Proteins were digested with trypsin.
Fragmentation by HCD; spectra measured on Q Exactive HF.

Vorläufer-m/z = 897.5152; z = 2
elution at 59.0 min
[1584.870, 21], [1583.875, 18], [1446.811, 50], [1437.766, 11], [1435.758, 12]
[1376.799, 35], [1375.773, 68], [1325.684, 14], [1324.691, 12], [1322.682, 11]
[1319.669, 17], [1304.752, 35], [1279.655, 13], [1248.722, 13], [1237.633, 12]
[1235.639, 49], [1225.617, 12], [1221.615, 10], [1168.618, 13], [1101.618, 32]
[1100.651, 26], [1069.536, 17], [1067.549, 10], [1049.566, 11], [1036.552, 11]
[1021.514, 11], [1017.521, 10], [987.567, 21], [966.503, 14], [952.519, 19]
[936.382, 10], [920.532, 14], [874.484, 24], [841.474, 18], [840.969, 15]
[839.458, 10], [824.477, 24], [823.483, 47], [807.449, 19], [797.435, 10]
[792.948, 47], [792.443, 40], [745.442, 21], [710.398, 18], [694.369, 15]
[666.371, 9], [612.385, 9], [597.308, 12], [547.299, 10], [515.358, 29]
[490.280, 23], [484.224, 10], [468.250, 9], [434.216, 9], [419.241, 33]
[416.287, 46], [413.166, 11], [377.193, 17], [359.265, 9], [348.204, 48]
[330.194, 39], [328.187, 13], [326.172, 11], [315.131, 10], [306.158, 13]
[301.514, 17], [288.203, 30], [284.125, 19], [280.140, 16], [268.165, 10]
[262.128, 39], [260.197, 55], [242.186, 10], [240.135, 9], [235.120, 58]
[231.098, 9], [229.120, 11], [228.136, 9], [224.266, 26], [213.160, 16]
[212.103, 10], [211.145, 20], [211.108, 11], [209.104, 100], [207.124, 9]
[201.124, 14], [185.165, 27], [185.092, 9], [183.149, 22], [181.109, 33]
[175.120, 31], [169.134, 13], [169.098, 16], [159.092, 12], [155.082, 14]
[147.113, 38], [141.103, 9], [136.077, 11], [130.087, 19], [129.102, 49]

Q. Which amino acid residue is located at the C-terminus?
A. Residue: lysine (K).

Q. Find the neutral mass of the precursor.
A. Using (m/z − 1.00728) × 2, the mass is 1793.016 Da.

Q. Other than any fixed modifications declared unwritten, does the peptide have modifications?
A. No modification to report.

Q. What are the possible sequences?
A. {"LPHAAGFLIETEVGVLK": 0.99}

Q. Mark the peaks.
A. [(1375.77, "y13"), (260.20, "y2"), (1446.81, "y14"), (129.10, "y1-H2O"), (348.20, "b3"), (792.95, "y15++ isotope"), (416.29, "y4"), (792.44, "y15++"), (330.19, "b3-H2O"), (147.11, "y1"), (1304.75, "y12"), (419.24, "b4"), (515.36, "y5"), (1100.65, "y10"), (874.48, "y8"), (490.28, "b5"), (183.15, "a2"), (987.57, "y9"), (745.44, "y7"), (1584.87, "y15 isotope"), (211.15, "b2"), (130.09, "y1-NH3"), (807.45, "b8"), (1583.88, "y15"), (841.47, "y16++ isotope"), (377.19, "int(PHAA)"), (280.14, "int(HAA)"), (840.97, "y16++"), (694.37, "b7"), (920.53, "b9"), (306.16, "int(PHA)"), (1279.66, "b12"), (1435.76, "b14"), (1049.57, "b10"), (547.30, "b6"), (242.19, "y2-H2O"), (434.22, "int(PHAAG)"), (359.27, "y3"), (666.37, "a7")]
Another precursor seems to contribute: VLDAGADKPLDFLTPADEPNPALGVR (3+), giving y1 175.12, b2 213.16, b3 328.19, y6 612.39, y8 823.48, y9 952.52, y10 1067.55, y12 1235.64